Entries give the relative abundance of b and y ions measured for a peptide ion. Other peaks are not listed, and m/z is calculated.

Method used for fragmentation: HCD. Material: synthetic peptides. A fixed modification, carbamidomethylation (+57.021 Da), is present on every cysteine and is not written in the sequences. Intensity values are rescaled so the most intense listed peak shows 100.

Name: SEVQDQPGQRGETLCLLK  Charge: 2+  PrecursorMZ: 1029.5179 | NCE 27
m/z 147.113 | height 15 | id y1
m/z 217.082 | height 12 | id b2
m/z 260.197 | height 18 | id y2
m/z 316.150 | height 8 | id b3
m/z 373.281 | height 7 | id y3
m/z 533.312 | height 16 | id y4
m/z 559.236 | height 19 | id b5
m/z 646.396 | height 6 | id y5
m/z 686.374 | height 8 | id y12^2+
m/z 687.294 | height 9 | id b6
m/z 747.443 | height 9 | id y6
m/z 750.404 | height 100 | id y13^2+
m/z 843.381 | height 26 | id b15^2+
m/z 899.923 | height 16 | id b16^2+
m/z 921.481 | height 24 | id y16^2+
m/z 933.507 | height 6 | id y8
m/z 956.465 | height 9 | id b17^2+
m/z 1125.528 | height 8 | id b10
m/z 1311.592 | height 11 | id b12
m/z 1371.741 | height 30 | id y12
m/z 1412.640 | height 9 | id b13
m/z 1525.724 | height 10 | id b14
m/z 1614.827 | height 6 | id y14
m/z 1685.755 | height 7 | id b15
m/z 1742.885 | height 7 | id y15
m/z 1798.839 | height 14 | id b16
m/z 1911.923 | height 6 | id b17

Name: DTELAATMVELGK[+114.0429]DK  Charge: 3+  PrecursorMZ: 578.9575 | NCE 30
m/z 147.113 | height 12 | id y1
m/z 217.082 | height 32 | id b2
m/z 262.140 | height 9 | id y2
m/z 337.695 | height 6 | id y5^2+
m/z 346.124 | height 24 | id b3
m/z 459.209 | height 11 | id b4
m/z 504.278 | height 15 | id y3
m/z 517.271 | height 3 | id y8^2+
m/z 530.246 | height 6 | id b5
m/z 561.299 | height 100 | id y4
m/z 567.795 | height 8 | id y9^2+
m/z 601.283 | height 8 | id b6
m/z 638.832 | height 10 | id y11^2+
m/z 674.383 | height 66 | id y5
m/z 695.374 | height 6 | id y12^2+
m/z 702.330 | height 10 | id b7
m/z 803.426 | height 91 | id y6
m/z 833.371 | height 3 | id b8
m/z 902.494 | height 53 | id y7
m/z 1033.535 | height 24 | id y8
m/z 1134.582 | height 18 | id y9
m/z 1205.620 | height 6 | id y10
m/z 1276.657 | height 7 | id y11

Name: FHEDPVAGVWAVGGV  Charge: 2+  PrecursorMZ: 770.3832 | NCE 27
m/z 118.086 | height 12 | id y1
m/z 175.108 | height 16 | id y2
m/z 232.129 | height 29 | id y3
m/z 285.135 | height 6 | id b2
m/z 331.198 | height 32 | id y4
m/z 402.235 | height 14 | id y5
m/z 427.196 | height 5 | id b8^2+
m/z 476.730 | height 26 | id b9^2+
m/z 529.204 | height 14 | id b4
m/z 569.769 | height 67 | id b10^2+
m/z 588.314 | height 22 | id y6
m/z 605.288 | height 75 | id b11^2+
m/z 626.257 | height 2 | id b5
m/z 654.822 | height 11 | id b12^2+
m/z 683.333 | height 8 | id b13^2+
m/z 711.844 | height 4 | id b14^2+
m/z 725.325 | height 16 | id b6
m/z 744.404 | height 2 | id y8
m/z 796.362 | height 18 | id b7
m/z 815.441 | height 3 | id y9
m/z 853.384 | height 19 | id b8
m/z 952.452 | height 100 | id b9
m/z 1011.562 | height 1 | id y11
m/z 1138.532 | height 24 | id b10
m/z 1209.569 | height 52 | id b11
m/z 1308.637 | height 16 | id b12
m/z 1365.659 | height 3 | id b13

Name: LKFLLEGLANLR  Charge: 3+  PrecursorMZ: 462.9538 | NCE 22
m/z 175.119 | height 3 | id y1
m/z 237.145 | height 7 | id y4^2+
m/z 242.186 | height 5 | id b2
m/z 288.203 | height 7 | id y2
m/z 293.687 | height 9 | id y5^2+
m/z 308.215 | height 2 | id b5^2+
m/z 322.198 | height 7 | id y6^2+
m/z 372.736 | height 6 | id b6^2+
m/z 386.719 | height 4 | id y7^2+
m/z 389.255 | height 2 | id b3
m/z 401.247 | height 5 | id b7^2+
m/z 402.246 | height 35 | id y3
m/z 443.261 | height 3 | id y8^2+
m/z 457.789 | height 4 | id b8^2+
m/z 473.283 | height 100 | id y4
m/z 502.339 | height 9 | id b4
m/z 573.338 | height 3 | id y10^2+
m/z 586.367 | height 11 | id y5
m/z 615.423 | height 11 | id b5
m/z 637.385 | height 9 | id y11^2+
m/z 643.389 | height 40 | id y6
m/z 744.465 | height 8 | id b6
m/z 772.431 | height 9 | id y7
m/z 801.487 | height 28 | id b7
m/z 885.515 | height 2 | id y8
m/z 914.571 | height 6 | id b8